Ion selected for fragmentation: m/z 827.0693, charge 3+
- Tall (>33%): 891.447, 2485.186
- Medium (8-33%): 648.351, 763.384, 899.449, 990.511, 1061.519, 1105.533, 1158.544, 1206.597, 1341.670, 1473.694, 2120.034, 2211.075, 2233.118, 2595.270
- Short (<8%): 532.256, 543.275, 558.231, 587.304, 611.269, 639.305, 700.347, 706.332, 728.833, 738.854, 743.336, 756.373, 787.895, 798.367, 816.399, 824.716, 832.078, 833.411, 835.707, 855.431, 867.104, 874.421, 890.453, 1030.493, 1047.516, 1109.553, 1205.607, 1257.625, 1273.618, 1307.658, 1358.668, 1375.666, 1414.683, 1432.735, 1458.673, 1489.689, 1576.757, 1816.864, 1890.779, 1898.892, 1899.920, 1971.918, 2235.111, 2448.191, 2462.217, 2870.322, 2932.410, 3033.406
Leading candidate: TEIDKPSQM(ox)QVTDVQDN(deam)SISVK
How sure: 80%
Measured neutral mass: 2478.186 Da
Explained peaks: 587.30 [b5+] | 648.35 [y6+] | 763.38 [y7+] | 874.42 [y8-NH3+] | 891.45 [y8+] | 899.45 [b8+] | 990.51 [y9+] | 1105.53 [y10+] | 1158.54 [b21-NH3++] | 1206.60 [y11+] | 1273.62 [b11+] | 1489.69 [b13+]

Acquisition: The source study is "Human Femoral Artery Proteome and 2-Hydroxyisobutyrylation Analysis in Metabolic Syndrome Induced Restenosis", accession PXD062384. Sample species: Homo sapiens. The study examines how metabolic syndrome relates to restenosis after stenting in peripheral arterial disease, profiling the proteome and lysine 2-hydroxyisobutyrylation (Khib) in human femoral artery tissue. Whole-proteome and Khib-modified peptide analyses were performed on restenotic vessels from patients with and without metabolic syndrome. Proteolysis: trypsin. Note that the instrument was timsTOF Pro. Processing: isotope clusters collapsed and converted to charge 1; other peaks left as measured.